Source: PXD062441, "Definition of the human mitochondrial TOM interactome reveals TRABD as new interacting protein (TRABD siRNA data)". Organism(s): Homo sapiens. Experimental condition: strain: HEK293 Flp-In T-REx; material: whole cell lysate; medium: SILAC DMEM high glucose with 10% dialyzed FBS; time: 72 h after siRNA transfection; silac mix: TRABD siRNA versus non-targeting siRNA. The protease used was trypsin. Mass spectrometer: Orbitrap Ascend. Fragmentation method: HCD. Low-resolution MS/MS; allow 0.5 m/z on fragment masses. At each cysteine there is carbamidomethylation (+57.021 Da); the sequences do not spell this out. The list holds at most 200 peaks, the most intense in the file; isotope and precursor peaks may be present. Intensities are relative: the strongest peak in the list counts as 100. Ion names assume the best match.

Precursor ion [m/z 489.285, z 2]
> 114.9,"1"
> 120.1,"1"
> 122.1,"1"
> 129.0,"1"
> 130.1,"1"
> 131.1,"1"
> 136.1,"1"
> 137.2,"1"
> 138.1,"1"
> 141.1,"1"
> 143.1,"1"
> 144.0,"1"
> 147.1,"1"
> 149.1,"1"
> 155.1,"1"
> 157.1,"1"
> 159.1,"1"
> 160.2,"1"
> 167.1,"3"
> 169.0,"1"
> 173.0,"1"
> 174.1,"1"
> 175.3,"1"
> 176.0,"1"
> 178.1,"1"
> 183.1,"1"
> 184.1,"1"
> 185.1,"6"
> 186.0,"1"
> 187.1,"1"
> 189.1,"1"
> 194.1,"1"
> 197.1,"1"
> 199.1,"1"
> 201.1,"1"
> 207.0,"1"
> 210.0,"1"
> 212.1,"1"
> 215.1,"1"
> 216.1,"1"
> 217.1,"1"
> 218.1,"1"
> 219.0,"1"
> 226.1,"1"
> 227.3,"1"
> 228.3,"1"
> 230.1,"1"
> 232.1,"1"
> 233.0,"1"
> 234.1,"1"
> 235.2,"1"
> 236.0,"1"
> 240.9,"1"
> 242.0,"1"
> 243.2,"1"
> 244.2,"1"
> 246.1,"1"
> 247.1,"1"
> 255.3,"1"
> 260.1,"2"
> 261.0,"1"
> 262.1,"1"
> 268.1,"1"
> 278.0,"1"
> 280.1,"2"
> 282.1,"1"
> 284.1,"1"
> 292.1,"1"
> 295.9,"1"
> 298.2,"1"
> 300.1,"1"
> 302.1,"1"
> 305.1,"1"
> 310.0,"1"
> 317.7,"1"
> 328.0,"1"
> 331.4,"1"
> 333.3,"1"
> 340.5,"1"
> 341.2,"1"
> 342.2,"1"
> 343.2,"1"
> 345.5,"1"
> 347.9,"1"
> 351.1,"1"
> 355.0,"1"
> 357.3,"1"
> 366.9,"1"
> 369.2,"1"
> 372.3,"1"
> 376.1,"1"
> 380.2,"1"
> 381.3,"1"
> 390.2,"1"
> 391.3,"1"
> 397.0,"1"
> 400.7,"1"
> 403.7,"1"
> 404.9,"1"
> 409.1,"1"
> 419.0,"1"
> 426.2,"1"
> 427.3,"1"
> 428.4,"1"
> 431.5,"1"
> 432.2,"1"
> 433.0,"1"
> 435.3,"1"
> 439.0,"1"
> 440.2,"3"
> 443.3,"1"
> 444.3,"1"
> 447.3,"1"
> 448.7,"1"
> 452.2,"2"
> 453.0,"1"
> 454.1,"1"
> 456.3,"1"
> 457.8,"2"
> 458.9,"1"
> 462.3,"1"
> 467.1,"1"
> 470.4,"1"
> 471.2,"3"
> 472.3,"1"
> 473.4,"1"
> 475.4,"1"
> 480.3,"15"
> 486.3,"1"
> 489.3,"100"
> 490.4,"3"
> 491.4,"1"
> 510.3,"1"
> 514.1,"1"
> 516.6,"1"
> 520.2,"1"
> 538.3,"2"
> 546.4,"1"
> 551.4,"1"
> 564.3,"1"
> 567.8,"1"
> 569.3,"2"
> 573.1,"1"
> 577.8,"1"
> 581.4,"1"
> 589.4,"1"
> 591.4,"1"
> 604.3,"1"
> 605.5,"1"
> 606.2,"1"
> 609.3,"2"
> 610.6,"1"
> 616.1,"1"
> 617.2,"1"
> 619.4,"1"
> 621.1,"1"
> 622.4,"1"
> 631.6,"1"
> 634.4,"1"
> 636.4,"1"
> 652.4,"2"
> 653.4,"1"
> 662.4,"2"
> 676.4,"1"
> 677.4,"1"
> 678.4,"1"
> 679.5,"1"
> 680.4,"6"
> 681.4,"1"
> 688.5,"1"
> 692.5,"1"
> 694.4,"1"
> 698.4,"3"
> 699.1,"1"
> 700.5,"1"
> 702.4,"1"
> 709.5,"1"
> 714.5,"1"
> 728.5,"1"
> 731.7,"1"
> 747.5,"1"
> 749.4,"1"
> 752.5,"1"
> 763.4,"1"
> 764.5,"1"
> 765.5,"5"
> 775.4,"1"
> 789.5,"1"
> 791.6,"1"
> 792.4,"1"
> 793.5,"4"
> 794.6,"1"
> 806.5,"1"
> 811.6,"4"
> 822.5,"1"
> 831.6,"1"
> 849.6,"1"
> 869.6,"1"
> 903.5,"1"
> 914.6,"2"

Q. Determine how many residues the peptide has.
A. 8 residues long.

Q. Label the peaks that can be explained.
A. 185.1 = y1 +R(+10.01), 298.2 = y2 +L, 369.2 = y3 +A, 440.2 = y4 +A, 569.3 = y5 +E, 698.4 = y6 +E, 811.6 = y7 +L, 280.1 = b2 +R(+10.01)L, 538.3 = b4 +EE, 609.3 = b5 +A, 680.4 = b6 +A, 793.5 = b7 +L, 167.1 = y1-H2O, 662.4 = b6-H2O, 775.4 = b7-H2O, 652.4 = a6, 480.3 = prec-H2O++, 681.4 = b6 isotope, 794.6 = b7 isotope

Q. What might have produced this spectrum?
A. R(+10.01)LEEAALR(+10.01), probability 0.99

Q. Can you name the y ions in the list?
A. y1, y2, y3, y4, y5, y6 and y7.

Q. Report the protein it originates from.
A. PAT complex subunit CCDC47 (CCDC47, Q96A33), residues 455 to 462.